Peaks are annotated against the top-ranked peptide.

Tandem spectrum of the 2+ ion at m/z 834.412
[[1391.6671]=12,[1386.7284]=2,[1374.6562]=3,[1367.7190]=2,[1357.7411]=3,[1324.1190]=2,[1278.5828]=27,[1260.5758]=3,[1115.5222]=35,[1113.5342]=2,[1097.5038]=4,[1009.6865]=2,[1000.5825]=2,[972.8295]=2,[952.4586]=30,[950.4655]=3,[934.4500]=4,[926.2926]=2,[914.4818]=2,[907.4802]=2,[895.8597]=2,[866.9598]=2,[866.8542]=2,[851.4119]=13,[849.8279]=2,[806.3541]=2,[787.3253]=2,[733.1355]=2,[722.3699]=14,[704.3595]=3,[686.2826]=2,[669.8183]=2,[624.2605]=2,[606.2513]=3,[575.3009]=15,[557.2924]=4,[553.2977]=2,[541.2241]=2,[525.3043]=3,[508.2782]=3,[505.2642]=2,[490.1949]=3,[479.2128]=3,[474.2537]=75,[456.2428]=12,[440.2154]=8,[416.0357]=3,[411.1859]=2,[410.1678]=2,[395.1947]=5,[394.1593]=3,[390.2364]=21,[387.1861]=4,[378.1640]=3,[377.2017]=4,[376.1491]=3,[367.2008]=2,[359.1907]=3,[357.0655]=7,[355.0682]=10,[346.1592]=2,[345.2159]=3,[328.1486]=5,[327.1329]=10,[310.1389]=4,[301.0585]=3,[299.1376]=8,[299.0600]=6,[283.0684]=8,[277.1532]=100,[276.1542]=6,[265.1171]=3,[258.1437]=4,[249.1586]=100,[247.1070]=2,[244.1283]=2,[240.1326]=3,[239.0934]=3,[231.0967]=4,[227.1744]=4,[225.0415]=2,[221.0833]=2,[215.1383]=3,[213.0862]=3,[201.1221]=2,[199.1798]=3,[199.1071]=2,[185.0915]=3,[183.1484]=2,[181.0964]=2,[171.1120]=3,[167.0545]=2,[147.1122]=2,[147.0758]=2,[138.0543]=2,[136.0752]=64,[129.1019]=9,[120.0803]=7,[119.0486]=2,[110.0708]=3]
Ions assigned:
  147.11 y1 +K
  276.15 y2 +E
  377.20 y3 +T
  474.25 y4 +P
  575.30 y5 +T
  722.37 y6 +F
  851.41 y7 +E
  952.46 y8 +T
  1115.52 y9 +Y
  1278.58 y10 +Y
  1391.67 y11 +L
  277.15 b2 +YL
  390.24 b3 +L
  553.30 b4 +Y
  129.10 y1-H2O
  258.14 y2-H2O
  359.19 y3-H2O
  456.24 y4-H2O
  557.29 y5-H2O
  704.36 y6-H2O
  934.45 y8-H2O
  1097.50 y9-H2O
  1260.58 y10-H2O
  1374.66 b11-H2O
  249.16 a2
  525.30 a4
  171.11 int(TP-CO)
  181.10 int(TP-H2O)
  199.11 int(TP)
  199.18 int(LL-CO)
  213.09 int(TE-H2O)
  227.17 int(LL)
  231.10 int(TE)
  247.11 int(YT-H2O)
  265.12 int(YT)
  299.14 int(YY-CO)
  310.14 int(PTE-H2O)
  327.13 int(YY)
  328.15 int(PTE)
  376.15 int(YTE-H2O)
  378.16 int(TEF)
  394.16 int(YTE)
  440.22 int(LYY)
  479.21 int(TEFT)
  541.22 int(YTEF)
  120.08 imm(F)
  136.08 imm(Y)
Best hit: YLLYYTEFTPTEK (0.99)
Modified residues: none; Formula: C81H114N14O24; Monoisotopic mass: 1666.8130 Da; Share of listed intensity explained: 82%; Backbone bonds with an ion: 11 of 12; Taxon: Homo sapiens; Order not fixed by the main ion series: Y1-L2

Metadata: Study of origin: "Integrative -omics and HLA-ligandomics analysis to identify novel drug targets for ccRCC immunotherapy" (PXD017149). Sample from Homo sapiens. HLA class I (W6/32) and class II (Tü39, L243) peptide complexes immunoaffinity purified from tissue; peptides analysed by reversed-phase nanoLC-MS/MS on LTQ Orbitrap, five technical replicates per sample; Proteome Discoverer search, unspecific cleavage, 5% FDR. The sample: material: tumor tissue; clinical group: clear cell renal cell carcinoma; extract: HLA class II peptides (Tü39 and L243 immunoprecipitation). No protease was used to prepare these peptides. Fragmentation by HCD; spectra measured on LTQ Orbitrap.